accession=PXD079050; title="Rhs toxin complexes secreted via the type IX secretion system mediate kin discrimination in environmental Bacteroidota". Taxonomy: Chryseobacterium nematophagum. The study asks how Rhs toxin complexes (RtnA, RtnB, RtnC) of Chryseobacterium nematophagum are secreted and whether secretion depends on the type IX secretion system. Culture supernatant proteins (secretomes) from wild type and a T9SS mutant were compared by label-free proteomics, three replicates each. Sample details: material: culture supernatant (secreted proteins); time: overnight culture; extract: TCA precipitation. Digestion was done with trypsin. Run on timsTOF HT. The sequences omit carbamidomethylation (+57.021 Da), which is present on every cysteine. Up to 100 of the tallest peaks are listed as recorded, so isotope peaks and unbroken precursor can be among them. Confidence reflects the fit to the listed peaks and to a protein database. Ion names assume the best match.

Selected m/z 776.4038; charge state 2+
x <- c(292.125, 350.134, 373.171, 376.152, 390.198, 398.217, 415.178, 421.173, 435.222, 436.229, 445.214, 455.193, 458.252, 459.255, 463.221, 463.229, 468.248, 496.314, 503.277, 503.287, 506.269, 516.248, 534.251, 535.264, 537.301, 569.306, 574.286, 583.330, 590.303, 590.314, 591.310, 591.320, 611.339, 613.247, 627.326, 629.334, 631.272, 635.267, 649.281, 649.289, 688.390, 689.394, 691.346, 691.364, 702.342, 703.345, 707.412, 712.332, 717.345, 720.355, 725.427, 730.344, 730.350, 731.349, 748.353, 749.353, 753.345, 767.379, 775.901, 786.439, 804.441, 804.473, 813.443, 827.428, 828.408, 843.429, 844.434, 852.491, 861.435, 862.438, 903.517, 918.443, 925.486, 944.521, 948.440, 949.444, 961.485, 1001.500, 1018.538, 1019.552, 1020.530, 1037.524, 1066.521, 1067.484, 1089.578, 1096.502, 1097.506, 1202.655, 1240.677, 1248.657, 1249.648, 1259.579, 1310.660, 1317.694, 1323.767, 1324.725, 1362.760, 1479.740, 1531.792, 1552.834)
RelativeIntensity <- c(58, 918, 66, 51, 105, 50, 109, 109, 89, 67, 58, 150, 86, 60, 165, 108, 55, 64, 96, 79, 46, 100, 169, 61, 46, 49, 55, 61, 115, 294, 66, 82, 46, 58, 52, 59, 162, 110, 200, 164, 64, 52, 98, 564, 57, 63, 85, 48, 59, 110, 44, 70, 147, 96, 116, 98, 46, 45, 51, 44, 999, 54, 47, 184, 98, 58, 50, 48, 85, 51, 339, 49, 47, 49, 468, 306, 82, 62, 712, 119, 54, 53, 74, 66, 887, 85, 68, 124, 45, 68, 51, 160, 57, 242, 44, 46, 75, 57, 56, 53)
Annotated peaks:
- 390.198: y3 +NEK
- 503.287: y4 +L
- 590.314: y5 +S
- 691.364: y6 +T
- 804.441: y7 +I
- 903.517: y8 +V
- 1018.538: y9 +D
- 1089.578: y10 +A
- 1202.655: y11 +I
- 1317.694: y12 +D
- 350.134: b3 +SFD
- 463.221: b4 +I
- 534.251: b5 +A
- 649.281: b6 +D
- 748.353: b7 +V
- 861.435: b8 +I
- 373.171: y3-NH3
- 786.439: y7-H2O
- 1001.500: y9-NH3
- 445.214: b4-H2O
- 516.248: b5-H2O
- 631.272: b6-H2O
- 730.344: b7-H2O
- 843.429: b8-H2O
- 435.222: a4
- 720.355: a7
- 767.379: p-H2O++
- 591.320: y5 M+1
- 749.353: b7 M+1
- 844.434: b8-H2O M+1
- 862.438: b8 M+1
Proposed peptide: SFDIADVITSLNEK
Confidence in the match: very strong, 99%
Mods: none
Chemical formula: C68H110N16O25
Theoretical neutral mass: 1550.7828 Da
Measured neutral mass: 1550.793 Da